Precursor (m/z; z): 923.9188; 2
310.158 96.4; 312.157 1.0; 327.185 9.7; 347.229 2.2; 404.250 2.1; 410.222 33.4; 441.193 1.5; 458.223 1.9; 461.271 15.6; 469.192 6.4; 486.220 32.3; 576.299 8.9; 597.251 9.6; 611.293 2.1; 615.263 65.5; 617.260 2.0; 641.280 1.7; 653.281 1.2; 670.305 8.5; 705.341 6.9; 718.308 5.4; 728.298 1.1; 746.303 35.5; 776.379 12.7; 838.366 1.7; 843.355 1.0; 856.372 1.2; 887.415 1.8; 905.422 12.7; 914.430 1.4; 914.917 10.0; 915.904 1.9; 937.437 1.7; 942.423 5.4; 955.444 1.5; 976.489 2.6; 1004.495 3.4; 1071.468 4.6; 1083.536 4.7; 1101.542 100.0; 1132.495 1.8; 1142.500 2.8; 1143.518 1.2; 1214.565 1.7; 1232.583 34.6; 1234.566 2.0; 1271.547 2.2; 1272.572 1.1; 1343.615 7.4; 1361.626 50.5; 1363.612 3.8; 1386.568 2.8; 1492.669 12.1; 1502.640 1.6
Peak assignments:
327.185  a1
347.229  y3
404.250  y4
458.223  a2
461.271  y5
469.192  b2-17
486.220  b2
576.299  y6
597.251  b3-18
615.263  b3
641.280  int(PVEAED)
705.341  y7
718.308  a4
728.298  b4-18
746.303  b4
776.379  y8
843.355  b5
887.415  y9-18
905.422  y9
914.430  a6
914.917  precursor-18^2
942.423  b6
1004.495  y10
1071.468  b7
1083.536  y11-18
1101.542  y11
1142.500  b8
1214.565  y12-18
1232.583  y12
1271.547  b9
1343.615  y13-18
1361.626  y13
1386.568  b10
1492.669  y14
Suggested sequence: K[Biotin]MEMPVEAEDGGTVK (strong)
Modifications: biotinylation on K1; Matched intensity: 74%; Cleavages seen: 12 of 14; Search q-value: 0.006; Taxon: Myxococcus xanthus; Observed mass: 1845.823 Da; Termini: one end was not made by the enzyme; Order taken from the database: T13-K15

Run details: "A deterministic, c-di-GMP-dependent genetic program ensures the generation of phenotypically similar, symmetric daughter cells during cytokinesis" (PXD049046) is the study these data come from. The sample analysed here came from Myxococcus xanthus. Sample details: material: cells; treatment: biotin 100 µM and cephalexin 35 µg/ml; time: 4 h; medium: 1% CTT liquid medium; extract: streptavidin enrichment of biotinylated proteins, on-bead tryptic digest. Digestion was done with trypsin. Instrument: Orbitrap Exploris 480 (fragmentation by HCD).